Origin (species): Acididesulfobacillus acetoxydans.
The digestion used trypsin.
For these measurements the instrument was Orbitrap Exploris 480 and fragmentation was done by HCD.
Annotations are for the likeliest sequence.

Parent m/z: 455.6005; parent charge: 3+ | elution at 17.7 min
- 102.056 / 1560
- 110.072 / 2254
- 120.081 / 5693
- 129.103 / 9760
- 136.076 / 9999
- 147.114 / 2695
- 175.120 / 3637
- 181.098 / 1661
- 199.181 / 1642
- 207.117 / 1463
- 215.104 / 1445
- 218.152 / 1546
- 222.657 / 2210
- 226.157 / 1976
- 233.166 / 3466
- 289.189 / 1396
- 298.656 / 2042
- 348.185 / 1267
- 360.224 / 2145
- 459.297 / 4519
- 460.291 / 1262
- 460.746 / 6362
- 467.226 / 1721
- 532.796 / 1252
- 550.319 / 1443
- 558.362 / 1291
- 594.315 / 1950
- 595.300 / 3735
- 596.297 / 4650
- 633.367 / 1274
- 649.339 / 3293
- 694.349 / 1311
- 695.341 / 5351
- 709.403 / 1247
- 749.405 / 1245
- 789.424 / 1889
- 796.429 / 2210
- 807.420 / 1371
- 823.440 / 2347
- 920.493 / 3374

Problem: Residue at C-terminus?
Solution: Residue: lysine (K).

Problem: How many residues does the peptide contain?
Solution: Peptide length = 13 residues.

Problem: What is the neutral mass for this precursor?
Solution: Computed: 1363.780 Da. Method: (m/z − 1.00728) × 3.

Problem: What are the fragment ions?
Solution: y1 +K (147.114); y2 +A (218.152); y3 +A (289.189); y4 +A (360.224); y5 +V (459.297); y6 +V (558.362); y12++ (633.367); b2 +VD (215.104); b6 (694.349); b7 +L (807.420); y1-H2O (129.103); b7-H2O (789.424); imm Y (136.076)

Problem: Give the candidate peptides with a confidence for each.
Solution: {"VDSKYTLVVAAAK": "99%"}
Looks chimeric with: YQGVPKLDYER, charge 3, m/z 456.57; its peaks: y1 (175.120); y3 (467.226); y5 (695.341); y6 (823.440); y7 (920.493)